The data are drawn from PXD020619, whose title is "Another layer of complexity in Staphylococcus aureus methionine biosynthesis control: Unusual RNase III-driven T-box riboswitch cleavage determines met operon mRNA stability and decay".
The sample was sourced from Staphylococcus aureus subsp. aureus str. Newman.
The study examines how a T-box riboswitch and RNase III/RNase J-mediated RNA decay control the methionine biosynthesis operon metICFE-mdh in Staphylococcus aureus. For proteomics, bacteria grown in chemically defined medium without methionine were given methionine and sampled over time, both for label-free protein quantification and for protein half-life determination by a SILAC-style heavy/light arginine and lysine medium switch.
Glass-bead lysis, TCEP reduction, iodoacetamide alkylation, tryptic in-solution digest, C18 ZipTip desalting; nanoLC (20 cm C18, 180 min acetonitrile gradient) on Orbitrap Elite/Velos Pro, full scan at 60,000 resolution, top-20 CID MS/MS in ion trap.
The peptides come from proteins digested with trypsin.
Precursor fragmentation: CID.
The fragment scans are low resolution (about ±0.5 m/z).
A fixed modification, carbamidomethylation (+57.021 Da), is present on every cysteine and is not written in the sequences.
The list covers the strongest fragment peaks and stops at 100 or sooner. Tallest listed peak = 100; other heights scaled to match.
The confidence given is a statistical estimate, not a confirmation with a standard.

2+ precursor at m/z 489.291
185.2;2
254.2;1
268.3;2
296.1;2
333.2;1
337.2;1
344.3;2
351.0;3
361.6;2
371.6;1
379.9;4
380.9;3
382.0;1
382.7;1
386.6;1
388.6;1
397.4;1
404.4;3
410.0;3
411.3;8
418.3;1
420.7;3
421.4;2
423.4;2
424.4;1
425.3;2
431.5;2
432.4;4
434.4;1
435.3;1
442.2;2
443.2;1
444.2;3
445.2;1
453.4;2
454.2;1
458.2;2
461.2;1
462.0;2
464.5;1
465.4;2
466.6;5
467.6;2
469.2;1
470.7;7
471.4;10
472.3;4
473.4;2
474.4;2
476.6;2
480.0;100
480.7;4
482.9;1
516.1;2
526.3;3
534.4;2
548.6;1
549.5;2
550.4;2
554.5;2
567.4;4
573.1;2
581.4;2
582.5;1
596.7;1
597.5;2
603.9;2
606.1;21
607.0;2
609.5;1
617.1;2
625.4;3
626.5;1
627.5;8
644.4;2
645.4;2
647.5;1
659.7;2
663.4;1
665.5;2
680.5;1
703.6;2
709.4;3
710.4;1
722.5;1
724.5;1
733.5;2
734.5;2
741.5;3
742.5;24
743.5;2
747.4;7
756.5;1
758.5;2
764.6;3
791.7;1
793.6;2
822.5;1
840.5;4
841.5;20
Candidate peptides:
1. K[Label:13C(6)15N(2)]VDTDILR[Label:13C(6)15N(4)] (0.99)
Mods: a heavy SILAC label on K1 and a heavy SILAC label on R8 | Molecular formula: C29[13C]12H74N6[15N]6O14 | Share of listed intensity explained: 44% | Protein: Lipid II isoglutaminyl synthase (glutamine-hydrolyzing) subunit MurT (murT, A0A0H3KHJ5) | Protein's organism: Staphylococcus aureus | Neutral mass: 976.567 Da | Order not fixed by the main ion series: T4-D5
Assigned peaks:
mz,ion
185.2,y1
411.3,y3
627.5,y5
742.5,y6
841.5,y7
421.4,y7++
567.4,b5
480.0,p-H2O++
743.5,y6 isotope